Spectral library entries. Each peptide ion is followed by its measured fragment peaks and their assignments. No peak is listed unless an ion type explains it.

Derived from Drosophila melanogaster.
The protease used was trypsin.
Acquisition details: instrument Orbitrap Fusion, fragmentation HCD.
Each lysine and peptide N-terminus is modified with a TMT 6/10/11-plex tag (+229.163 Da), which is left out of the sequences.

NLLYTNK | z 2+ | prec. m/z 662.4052
-----
136.076 ... 22 = immonium Y
230.170 ... 999 = tag ion
316.218 ... 132 = a1
344.213 ... 652 = b1
376.276 ... 282 = y1
429.302 ... 302 = a2
457.297 ... 659 = b2
473.292 ... 40 = y2-NH3
490.319 ... 323 = y2
542.386 ... 96 = a3
553.354 ... 20 = b3-NH3
570.381 ... 610 = b3
573.356 ... 20 = y3-H2O
591.366 ... 421 = y3
653.401 ... 46 = parent-H2O++
653.893 ... 159 = parent-NH3++
705.450 ... 65 = a4
733.445 ... 300 = b4
736.420 ... 25 = y4-H2O
737.398 ... 13 = y4-NH3
754.430 ... 534 = y4
806.498 ... 23 = a5
816.482 ... 19 = b5-H2O
834.493 ... 124 = b5
849.504 ... 13 = y5-H2O
867.514 ... 291 = y5
920.541 ... 16 = a6
930.525 ... 17 = b6-H2O
948.536 ... 66 = b6
980.598 ... 142 = y6
-----
Assignment confidence: 99%

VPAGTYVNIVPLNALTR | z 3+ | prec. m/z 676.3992
-----
136.076 ... 707 = immonium Y
158.092 ... 20 = y1-NH3
169.097 ... 15 = int. PA
169.133 ... 33 = int. VP-CO
175.119 ... 133 = y1
183.149 ... 104 = int. PL-CO
186.087 ... 55 = int. NA
197.128 ... 36 = int. VP
200.139 ... 108 = int. NI-CO
211.144 ... 82 = int. PL
214.118 ... 110 = int. VN
226.118 ... 20 = int. PAG
228.134 ... 69 = int. NI
230.170 ... 265 = tag ion
235.144 ... 59 = int. YV-CO
259.139 ... 36 = y2-NH3
263.138 ... 18 = int. YV
299.171 ... 59 = int. LNA
301.243 ... 122 = a1
325.186 ... 144 = int. PLN
327.165 ... 41 = int. PAGT
327.202 ... 19 = int. VNI
329.238 ... 394 = b1
377.181 ... 16 = int. YVN
392.737 ... 51 = y7++
396.223 ... 156 = int. PLNA
460.287 ... 51 = y4
469.332 ... 16 = a3
490.230 ... 28 = int. PAGTY
497.328 ... 86 = b3
554.349 ... 128 = b4
557.303 ... 18 = y5-NH3
574.331 ... 114 = y5
627.402 ... 44 = a5
637.386 ... 285 = b5-H2O
655.397 ... 594 = b5
687.415 ... 79 = y6
766.456 ... 18 = y7-H2O
767.435 ... 68 = y7-NH3
784.467 ... 979 = y7
785.469 ... 999 = y7 M+1
790.465 ... 77 = a6
800.450 ... 46 = b6-H2O
818.461 ... 566 = b6
819.463 ... 587 = b6 M+1
883.535 ... 282 = y8
917.531 ... 110 = b7
996.617 ... 77 = y9
1003.577 ... 17 = a8
1031.572 ... 212 = b8
1110.661 ... 85 = y10
1144.656 ... 16 = b9
-----
Assignment confidence: 99%

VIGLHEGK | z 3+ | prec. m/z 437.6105
-----
230.170 ... 327 = tag ion
239.114 ... 51 = int. HE-CO
249.098 ... 31 = int. HE-H2O
251.150 ... 14 = int. LH
267.109 ... 63 = int. HE
301.244 ... 163 = a1
329.239 ... 294 = b1
350.203 ... 113 = y4++
366.242 ... 12 = b5-H2O++
375.247 ... 35 = b5++
376.276 ... 101 = y1
414.328 ... 31 = a2
433.297 ... 616 = y2
439.769 ... 13 = b6++
442.323 ... 184 = b2
471.350 ... 24 = a3
491.799 ... 11 = y7++
499.344 ... 999 = b3
544.330 ... 94 = y3-H2O
562.340 ... 602 = y3
584.434 ... 310 = a4
612.429 ... 541 = b4
699.400 ... 58 = y4
721.494 ... 13 = a5
749.489 ... 15 = b5
869.506 ... 11 = y6
-----
Assignment confidence: 99%